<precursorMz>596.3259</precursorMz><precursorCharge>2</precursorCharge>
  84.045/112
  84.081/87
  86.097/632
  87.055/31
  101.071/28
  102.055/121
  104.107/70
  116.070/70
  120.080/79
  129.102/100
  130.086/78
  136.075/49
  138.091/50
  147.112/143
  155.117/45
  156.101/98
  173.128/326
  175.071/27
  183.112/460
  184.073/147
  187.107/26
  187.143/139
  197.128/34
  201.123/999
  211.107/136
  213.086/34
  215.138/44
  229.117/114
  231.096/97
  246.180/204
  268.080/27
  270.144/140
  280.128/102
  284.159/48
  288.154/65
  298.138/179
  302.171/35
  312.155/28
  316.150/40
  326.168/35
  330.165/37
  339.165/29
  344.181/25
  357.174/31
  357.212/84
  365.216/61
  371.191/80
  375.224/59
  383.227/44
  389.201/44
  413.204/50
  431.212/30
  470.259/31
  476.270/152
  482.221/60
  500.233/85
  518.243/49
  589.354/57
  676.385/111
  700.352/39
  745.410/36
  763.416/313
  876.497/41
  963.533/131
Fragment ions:
m/z 84.05: Imm-E-H2O
m/z 84.08: Imm-K-NH3
m/z 86.10: Imm-L/I
m/z 102.06: a1
m/z 129.10: y1-H2O
m/z 130.09: y1-NH3
m/z 147.11: y1
m/z 175.07: internal SS
m/z 187.11: internal VS
m/z 187.14: internal LT-CO
m/z 197.13: internal LT-H2O
m/z 201.12: a2
m/z 211.11: b2-H2O
m/z 213.09: internal TE-H2O
m/z 215.14: internal LT
m/z 229.12: b2
m/z 231.10: internal TE
m/z 246.18: y2
m/z 284.16: internal SLT-H2O
m/z 288.15: a3
m/z 298.14: b3-H2O
m/z 302.17: internal SLT
m/z 312.16: internal TEV-H2O
m/z 316.15: b3
m/z 326.17: internal LTE-H2O
m/z 330.17: internal TEV
m/z 344.18: internal LTE
m/z 357.21: y3-H2O
m/z 375.22: y3
m/z 389.20: internal SSLT
m/z 431.21: internal SLTE
m/z 476.27: y4
m/z 589.35: y5
m/z 676.39: y6
m/z 745.41: y7-H2O
m/z 763.42: y7
m/z 876.50: y8
m/z 963.53: y9
Possible sequences:
1) EVSLSSLTEVK [secure, 99%]
Calculated monoisotopic mass: 1190.6394 Da; Share of listed intensity explained: 67%; Bonds covered: 9 of 10; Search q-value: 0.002; Observed mass: 1190.637 Da; Specificity: one end was not made by the enzyme; Order taken from the database: E1-V2

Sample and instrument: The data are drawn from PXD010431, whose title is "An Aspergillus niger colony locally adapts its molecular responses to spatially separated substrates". In terms of species, the sample is from Aspergillus niger. Enzyme used for proteolysis: trypsin. What were the spectra measured on? Q Exactive.